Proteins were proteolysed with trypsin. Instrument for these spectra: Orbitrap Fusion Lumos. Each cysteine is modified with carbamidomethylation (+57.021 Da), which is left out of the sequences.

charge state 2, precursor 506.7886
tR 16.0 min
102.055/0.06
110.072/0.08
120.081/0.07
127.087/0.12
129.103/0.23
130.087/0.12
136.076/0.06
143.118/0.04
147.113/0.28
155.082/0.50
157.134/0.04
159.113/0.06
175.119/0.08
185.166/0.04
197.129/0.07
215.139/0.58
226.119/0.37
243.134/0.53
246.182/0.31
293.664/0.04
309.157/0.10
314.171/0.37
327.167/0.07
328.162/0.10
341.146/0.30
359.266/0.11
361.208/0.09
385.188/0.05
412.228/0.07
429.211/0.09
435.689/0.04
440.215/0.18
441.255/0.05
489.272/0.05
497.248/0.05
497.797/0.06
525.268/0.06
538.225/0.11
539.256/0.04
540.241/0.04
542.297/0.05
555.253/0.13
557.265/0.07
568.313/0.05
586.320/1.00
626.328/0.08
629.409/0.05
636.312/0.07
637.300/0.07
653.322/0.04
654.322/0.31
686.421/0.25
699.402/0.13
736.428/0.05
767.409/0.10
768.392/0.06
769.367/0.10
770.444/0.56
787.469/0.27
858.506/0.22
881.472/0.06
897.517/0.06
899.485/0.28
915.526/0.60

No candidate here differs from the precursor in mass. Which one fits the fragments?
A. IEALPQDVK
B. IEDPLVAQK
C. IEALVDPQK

A, i.e. IEALPQDVK.

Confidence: almost certain
Peak labels: imm(E) = 102.055, y1-H2O = 129.103, y1-NH3 = 130.087, y1 = 147.113, a2 = 215.139, internal PQ = 226.119, b2 = 243.134, y2 = 246.182, y5²⁺ = 293.664, b3 = 314.171, internal PQD = 341.146, y3 = 361.208, internal PQDV = 440.215, y4 = 489.272, y5-H2O = 568.313, y5 = 586.320, y6 = 699.402, y7 = 770.444, y8-H2O = 881.472, y8 = 899.485